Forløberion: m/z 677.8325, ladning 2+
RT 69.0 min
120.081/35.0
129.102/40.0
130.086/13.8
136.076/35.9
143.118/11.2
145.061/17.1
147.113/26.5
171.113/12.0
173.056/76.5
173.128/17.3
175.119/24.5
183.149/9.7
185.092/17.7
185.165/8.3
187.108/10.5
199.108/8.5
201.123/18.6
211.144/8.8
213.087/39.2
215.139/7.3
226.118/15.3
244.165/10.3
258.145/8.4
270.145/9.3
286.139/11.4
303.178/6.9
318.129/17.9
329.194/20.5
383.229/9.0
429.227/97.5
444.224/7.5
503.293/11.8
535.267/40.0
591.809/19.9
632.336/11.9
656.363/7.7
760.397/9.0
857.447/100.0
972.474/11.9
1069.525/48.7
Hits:
#1 [+43.0058]-ELPDPQESIQR (confidence 90%)
Molecular formula: C56H91N17O22 | Monoisotopic mass: 1353.6525 Da | Precursor mass error: -1.5 ppm | Cleavages seen: 9 of 10 | Protein: Serotransferrin (TF, Q29443) | Organism: Bos taurus
Annotation:
a1: 145.061
b1: 173.056
internal SI-CO: 173.128
y1: 175.119
internal LP-CO: 183.149
internal PD-CO: 185.092
internal SI: 201.123
internal LP: 211.144
internal PD: 213.087
internal PQ: 226.118
a2: 258.145
b2: 286.139
y2: 303.178
y7^2+: 429.227
y4: 503.293
y9^2+: 535.267
y10^2+: 591.809
y5: 632.336
y6: 760.397
y7: 857.447
y8: 972.474
y9: 1069.525

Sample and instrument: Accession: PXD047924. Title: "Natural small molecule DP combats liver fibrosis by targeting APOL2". The sample comes from Homo sapiens. Experimental condition: strain: LX-2; material: hepatic stellate cell lysate (in vitro labeling); comparison: 10 µM DP-PT probe versus 10 µM DP-PT probe plus 50 µM DP. Cleavage enzyme: trypsin. Precursors were fragmented using HCD; instrument: Q Exactive.